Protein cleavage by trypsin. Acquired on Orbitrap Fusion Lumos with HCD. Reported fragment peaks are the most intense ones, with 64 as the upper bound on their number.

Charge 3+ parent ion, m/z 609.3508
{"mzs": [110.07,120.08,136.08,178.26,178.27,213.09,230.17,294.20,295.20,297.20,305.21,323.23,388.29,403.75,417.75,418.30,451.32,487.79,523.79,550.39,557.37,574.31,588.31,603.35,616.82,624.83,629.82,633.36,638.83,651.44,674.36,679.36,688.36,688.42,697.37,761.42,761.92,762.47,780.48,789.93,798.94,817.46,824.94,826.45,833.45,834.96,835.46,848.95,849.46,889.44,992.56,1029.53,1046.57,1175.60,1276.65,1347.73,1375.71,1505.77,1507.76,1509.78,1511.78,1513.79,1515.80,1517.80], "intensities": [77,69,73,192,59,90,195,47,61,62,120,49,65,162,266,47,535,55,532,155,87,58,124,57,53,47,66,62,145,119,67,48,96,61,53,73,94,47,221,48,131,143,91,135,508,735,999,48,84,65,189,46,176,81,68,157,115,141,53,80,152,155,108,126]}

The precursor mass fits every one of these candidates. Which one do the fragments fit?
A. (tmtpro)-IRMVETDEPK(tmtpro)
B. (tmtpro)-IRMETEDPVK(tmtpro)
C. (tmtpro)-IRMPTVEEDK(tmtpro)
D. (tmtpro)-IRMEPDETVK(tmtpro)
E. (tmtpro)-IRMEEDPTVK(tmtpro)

Choice D ((tmtpro)-IRMEPDETVK(tmtpro)). Compare the matched b and y ions: 4 for A, 10 for B, 4 for C, 15 for D and 12 for E.

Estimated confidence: 0.99
Marked peaks: 305.21 is intact tag; 417.75 is b4++; 418.30 is b1; 451.32 is y1; 523.79 is b6++; 550.39 is y2; 557.37 is b2-NH3; 588.31 is b7++; 603.35 is prec-H2O+++; 629.82 is b8-H2O++; 638.83 is b8++; 651.44 is y3; 679.36 is b9-H2O++; 688.36 is b9++; 688.42 is b3-NH3; 762.47 is y4-H2O; 780.48 is y4; 817.46 is b4-NH3; 992.56 is y6; 1029.53 is b6-NH3; 1046.57 is b6; 1175.60 is b7; 1276.65 is b8; 1347.73 is a9; 1375.71 is b9